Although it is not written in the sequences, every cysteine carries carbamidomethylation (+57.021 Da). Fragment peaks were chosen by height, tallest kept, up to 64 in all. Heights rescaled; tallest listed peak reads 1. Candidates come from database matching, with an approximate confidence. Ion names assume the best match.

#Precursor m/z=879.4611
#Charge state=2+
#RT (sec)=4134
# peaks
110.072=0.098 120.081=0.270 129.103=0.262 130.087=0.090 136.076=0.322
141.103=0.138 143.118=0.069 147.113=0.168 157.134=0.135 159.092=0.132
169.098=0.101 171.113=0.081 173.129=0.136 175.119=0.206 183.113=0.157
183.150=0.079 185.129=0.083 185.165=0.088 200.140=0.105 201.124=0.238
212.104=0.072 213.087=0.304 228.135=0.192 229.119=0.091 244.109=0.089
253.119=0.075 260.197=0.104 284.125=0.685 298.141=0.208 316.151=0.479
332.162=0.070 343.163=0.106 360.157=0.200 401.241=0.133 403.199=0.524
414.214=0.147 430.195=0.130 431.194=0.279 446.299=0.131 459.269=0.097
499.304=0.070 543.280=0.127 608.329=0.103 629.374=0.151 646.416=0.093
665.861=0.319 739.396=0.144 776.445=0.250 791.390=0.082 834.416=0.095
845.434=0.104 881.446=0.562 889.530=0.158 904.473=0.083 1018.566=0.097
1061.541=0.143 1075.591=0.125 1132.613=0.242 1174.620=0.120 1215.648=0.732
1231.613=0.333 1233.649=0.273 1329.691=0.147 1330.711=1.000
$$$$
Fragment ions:
1215.648,y11
316.151,b3
129.103,y1-H2O
201.124,b2
298.141,b3-H2O
147.113,y1
183.113,b2-H2O
1329.691,y12
173.129,a2
446.299,y4
430.195,int SDLN
543.280,b5
343.163,int DLN
260.197,y2
608.329,y11++
646.416,y6
130.087,y1-NH3
Proposed peptide: LSDLNPDDIESISVLK
Reliability: 0.99
Next best: none
Mods: none | Molecular formula: C76H128N18O29 | Precursor mass error: -1.0 ppm | Share of listed intensity explained: 27% | Bonds covered: 8 of 15 | Neutral mass: 1756.908 Da | Stretches of unproven order: L1-S2, P6-E10, S11-I12, S13-V14

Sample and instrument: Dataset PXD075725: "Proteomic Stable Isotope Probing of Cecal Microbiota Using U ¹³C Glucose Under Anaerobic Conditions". Conditions of this sample: organism: mouse cecal microbiota; treatment: 100% U-13C glucose labelling; medium: deoxygenated M9 medium with 0.3 g/L sodium thioglycolate; setting: anaerobic incubation. Enzyme: trypsin. The fragmentation method was HCD, and the measurements were made on Orbitrap Fusion Lumos.